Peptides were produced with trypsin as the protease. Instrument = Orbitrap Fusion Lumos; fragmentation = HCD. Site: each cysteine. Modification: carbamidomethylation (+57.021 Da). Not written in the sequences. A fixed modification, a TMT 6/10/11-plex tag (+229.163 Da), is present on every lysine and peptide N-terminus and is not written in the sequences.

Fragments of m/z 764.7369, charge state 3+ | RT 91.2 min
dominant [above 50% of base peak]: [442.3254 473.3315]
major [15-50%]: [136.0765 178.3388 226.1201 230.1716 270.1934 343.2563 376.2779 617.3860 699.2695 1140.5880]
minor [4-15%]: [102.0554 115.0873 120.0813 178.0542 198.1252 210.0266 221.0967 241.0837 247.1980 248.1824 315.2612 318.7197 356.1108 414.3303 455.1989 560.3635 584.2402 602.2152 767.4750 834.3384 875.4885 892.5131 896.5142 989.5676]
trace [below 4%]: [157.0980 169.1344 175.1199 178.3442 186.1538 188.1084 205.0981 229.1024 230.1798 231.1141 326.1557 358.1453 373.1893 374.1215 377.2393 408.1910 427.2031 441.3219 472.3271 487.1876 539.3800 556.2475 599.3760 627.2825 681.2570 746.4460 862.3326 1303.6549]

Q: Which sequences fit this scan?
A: LVPPMEEDYPQFGSPK (prob. 0.99)

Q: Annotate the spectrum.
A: y1 = 376.2779, y2 = 473.3315, y3 = 560.3635, y4 = 617.3860, y6 = 892.5131, y7 = 989.5676, b1 = 343.2563, b2 = 442.3254, b3 = 539.3800, b5 = 767.4750, b6 = 896.5142, b8 = 1140.5880, b9 = 1303.6549, y4-H2O = 599.3760, y5-H2O = 746.4460, y6-NH3 = 875.4885, a1 = 315.2612, a2 = 414.3303, internal-PQ-CO = 198.1252, internal-FG = 205.0981, internal-PQ = 226.1201, internal-PM = 229.1024, internal-PPM = 326.1557, internal-EED-H2O = 356.1108, internal-PME = 358.1453, internal-PQF = 373.1893, internal-EED = 374.1215, internal-PPME = 455.1989, internal-PMEE = 487.1876, internal-PPMEE = 584.2402, internal-PMEED = 602.2152, internal-PPMEED = 699.2695, imm(E) = 102.0554, imm(F) = 120.0813, imm(Y) = 136.0765, tag ion = 230.1716

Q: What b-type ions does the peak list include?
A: b1, b2, b3, b5, b6, b8 and b9.

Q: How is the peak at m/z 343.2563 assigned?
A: You are looking at b1 at m/z 343.2563, which corresponds to the first residue (L), charge 1+.